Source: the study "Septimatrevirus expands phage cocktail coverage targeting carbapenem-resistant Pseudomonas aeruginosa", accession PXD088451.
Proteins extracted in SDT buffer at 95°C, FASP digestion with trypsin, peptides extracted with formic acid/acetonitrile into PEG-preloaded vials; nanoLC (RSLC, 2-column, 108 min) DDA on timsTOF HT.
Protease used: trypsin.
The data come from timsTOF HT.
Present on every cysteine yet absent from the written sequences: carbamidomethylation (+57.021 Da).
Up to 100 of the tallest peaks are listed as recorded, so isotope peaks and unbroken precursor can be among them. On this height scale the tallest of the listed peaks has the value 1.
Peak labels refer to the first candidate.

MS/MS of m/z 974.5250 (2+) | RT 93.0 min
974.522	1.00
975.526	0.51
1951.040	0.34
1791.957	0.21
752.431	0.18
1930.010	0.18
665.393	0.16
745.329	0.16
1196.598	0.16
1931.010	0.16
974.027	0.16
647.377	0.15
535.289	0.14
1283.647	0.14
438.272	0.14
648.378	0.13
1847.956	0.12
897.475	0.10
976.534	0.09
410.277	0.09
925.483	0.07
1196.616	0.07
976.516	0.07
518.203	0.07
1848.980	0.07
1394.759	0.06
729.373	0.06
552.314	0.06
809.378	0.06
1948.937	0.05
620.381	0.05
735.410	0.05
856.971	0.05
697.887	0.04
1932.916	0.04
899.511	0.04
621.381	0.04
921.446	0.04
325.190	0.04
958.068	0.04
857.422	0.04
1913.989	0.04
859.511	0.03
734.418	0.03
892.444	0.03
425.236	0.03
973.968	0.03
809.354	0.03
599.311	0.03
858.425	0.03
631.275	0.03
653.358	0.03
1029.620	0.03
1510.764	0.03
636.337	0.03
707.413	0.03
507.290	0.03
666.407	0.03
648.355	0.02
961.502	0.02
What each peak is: y4 518.20; y5 +L 631.28; y6 +N 745.33; y10 1196.62; y11 +S 1283.65; y13 +NL 1510.76; y16 +PAL 1791.96; b4 325.19; b5 +L 438.27; b6 +N 552.31; b7 +L 665.39; b8 +S 752.43; b6-NH3 535.29; b7-H2O 647.38; b8-H2O 734.42; b8-NH3 735.41; a5 410.28; p^2 974.52
Candidates, best first:
* VGPALNLSPQLINLMN(-nh3)DR | low, 60%
* VGPALNLSPQLIN(-nh3)LMNDR | very low, 5%
* other | very low, 35%